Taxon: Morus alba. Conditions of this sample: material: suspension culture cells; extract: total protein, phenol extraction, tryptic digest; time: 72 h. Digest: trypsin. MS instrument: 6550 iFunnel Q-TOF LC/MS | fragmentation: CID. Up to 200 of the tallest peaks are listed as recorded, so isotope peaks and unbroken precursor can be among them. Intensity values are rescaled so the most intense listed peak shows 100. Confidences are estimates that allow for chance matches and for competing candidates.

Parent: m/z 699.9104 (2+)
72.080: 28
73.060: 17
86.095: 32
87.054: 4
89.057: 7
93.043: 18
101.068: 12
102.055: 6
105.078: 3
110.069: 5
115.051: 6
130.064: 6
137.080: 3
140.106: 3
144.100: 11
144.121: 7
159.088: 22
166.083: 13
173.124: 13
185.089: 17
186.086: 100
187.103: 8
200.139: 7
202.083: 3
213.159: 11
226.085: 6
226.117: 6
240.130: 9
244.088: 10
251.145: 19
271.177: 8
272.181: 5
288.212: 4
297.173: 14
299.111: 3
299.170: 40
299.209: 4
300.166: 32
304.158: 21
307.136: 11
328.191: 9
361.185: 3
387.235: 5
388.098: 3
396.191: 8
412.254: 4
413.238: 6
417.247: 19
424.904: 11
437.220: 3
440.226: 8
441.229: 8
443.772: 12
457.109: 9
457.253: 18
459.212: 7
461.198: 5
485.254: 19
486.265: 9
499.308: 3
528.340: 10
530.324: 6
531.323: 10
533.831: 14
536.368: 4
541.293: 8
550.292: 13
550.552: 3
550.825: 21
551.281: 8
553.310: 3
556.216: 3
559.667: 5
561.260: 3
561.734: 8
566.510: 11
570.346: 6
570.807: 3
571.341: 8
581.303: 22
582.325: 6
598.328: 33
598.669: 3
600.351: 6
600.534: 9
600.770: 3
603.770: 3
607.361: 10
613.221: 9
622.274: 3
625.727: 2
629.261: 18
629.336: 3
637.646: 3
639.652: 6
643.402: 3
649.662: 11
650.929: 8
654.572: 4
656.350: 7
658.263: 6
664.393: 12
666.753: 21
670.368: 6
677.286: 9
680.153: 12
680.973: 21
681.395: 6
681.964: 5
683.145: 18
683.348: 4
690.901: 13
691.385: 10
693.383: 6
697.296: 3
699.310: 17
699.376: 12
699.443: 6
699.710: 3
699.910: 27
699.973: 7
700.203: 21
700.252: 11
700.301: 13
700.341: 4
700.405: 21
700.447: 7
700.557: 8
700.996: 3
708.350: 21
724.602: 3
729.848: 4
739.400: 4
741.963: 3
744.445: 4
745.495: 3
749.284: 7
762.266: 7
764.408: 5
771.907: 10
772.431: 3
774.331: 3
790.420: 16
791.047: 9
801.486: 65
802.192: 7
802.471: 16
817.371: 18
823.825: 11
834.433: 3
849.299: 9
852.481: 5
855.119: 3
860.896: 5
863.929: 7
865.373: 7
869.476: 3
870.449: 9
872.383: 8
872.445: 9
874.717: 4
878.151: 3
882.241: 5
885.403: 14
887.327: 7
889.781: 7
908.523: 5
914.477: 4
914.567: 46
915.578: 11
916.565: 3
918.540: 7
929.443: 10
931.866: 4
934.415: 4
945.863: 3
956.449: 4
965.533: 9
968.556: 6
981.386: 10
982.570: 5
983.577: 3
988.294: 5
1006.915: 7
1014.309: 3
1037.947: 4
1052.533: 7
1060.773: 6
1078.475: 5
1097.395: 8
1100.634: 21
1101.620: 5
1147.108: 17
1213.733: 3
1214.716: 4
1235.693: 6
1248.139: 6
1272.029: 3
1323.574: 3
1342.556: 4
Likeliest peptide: ANIWLGTLLLER (99%)
Modified residues: none
Formula: C65H107N17O17
Backbone bonds with an ion: 10 of 11
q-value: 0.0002
From protein: CobW C-terminal domain-containing protein (L484_025717, W9R3X1)
Position in protein: 381-392
Order taken from the database: E11-R12
Assigned peaks: imm(L/I) at 86.095, imm(N) at 87.054, imm(E) at 102.055, imm(W) at 159.088, b2 at 186.086, a3 at 271.177, b3 at 299.170, y2 at 304.158, y3 at 417.247, a4 at 457.253, b4 at 485.254, y4 at 530.324, y9^2+ at 550.825, b5-NH3 at 581.303, b5 at 598.328, y10^2+ at 607.361, y5 at 643.402, y11^2+ at 664.393, precursor-H2O^2+ at 690.901, precursor-NH3^2+ at 691.385, precursor^2+ at 699.910, y6 at 744.445, y7 at 801.486, b8 at 869.476, y8 at 914.567, y8 iso1 at 915.578, b9-NH3 at 965.533, b9 at 982.570, b9 iso1 at 983.577, y9 at 1100.634, y10 at 1213.733